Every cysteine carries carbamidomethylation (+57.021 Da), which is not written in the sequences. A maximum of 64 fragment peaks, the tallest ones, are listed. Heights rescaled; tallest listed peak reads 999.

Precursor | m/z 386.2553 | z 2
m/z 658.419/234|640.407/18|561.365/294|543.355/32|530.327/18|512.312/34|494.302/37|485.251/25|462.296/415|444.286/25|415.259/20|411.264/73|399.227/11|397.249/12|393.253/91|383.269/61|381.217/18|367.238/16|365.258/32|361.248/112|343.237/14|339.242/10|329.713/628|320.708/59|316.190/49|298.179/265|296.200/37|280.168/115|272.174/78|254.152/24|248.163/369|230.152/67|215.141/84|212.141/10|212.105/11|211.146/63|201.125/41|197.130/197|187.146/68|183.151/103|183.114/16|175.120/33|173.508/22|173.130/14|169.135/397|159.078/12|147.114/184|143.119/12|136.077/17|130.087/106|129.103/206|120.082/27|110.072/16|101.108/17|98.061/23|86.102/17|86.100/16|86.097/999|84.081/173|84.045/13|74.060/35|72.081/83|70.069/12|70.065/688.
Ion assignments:
y1 147.114
y2 248.163
y3 361.248
y4 462.296
y5 561.365
y6 658.419
y6 2+ 329.713
b2 211.146
b4 411.264
y1-H2O 129.103
y1-NH3 130.087
y2-H2O 230.152
y3-H2O 343.237
y4-H2O 444.286
y5-H2O 543.355
y6-H2O 640.407
y6-H2O 2+ 320.708
b4-H2O 393.253
a2 183.151
a4 383.269
PV-CO internal 169.135
VT-CO internal 173.130
VT-H2O internal 183.114
TI-CO internal 187.146
PV internal 197.130
VT internal 201.125
TI internal 215.141
PVT-H2O internal 280.168
PVT internal 298.179
TIT internal 316.190
VTIT internal 415.259
PVTIT internal 512.312
immonium P 70.065
immonium V 72.081
immonium T 74.060
immonium K-NH3 84.081
immonium L/I 86.097
immonium K 101.108
Putative IDs:
1. LPVTITK 99%
Modified residues: none; Elemental formula: C36H66N8O10; Share of listed intensity explained: 92%; Order not shown by the fragments: none

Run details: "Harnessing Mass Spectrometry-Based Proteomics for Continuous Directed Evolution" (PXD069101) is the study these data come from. The sample analysed here came from Saccharomyces cerevisiae. The peptides result from digestion with trypsin. Peptide fragmentation: HCD.